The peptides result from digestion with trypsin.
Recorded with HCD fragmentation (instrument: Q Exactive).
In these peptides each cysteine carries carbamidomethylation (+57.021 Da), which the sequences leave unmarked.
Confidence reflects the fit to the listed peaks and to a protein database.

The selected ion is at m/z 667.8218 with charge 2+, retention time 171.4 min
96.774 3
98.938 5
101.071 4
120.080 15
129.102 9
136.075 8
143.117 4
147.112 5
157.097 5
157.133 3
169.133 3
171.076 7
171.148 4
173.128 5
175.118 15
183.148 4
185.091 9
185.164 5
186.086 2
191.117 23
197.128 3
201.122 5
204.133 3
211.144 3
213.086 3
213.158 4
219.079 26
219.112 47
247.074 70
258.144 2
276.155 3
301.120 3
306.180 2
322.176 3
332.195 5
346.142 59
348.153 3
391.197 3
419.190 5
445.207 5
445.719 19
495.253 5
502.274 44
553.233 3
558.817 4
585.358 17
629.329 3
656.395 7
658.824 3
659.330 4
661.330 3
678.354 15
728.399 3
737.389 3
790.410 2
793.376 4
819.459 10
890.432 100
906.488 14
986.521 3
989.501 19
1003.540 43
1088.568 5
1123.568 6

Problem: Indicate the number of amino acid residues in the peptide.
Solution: Residue count: 11.

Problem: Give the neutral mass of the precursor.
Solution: (m/z − 1.00728) × 2 = 1333.629 Da.

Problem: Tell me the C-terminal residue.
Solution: Arginine (R)

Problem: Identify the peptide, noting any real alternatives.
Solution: DMVVPDQFIDR
Probability correct: 99%

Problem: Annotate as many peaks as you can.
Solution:
  175.118 y1
  678.354 y5
  793.376 y6
  890.432 y7
  445.719 y7 2+
  989.501 y8
  495.253 y8 2+
  1088.568 y9
  247.074 b2
  346.142 b3
  445.207 b4
  661.330 y5-NH3
  219.079 a2
  169.133 int VP-CO
  185.091 int PD-CO
  197.128 int VP
  213.086 int PD
  101.071 Q immonium
  120.080 F immonium
Apparently also in the isolation window: AFLPSYAPIVEK, charge 2, m/z 667.87; its peaks: y1 147.112, b2 219.112, y2 276.155, b3 332.195, y5 585.358, y6 656.395, y7 819.459, y8 906.488, y9 1003.540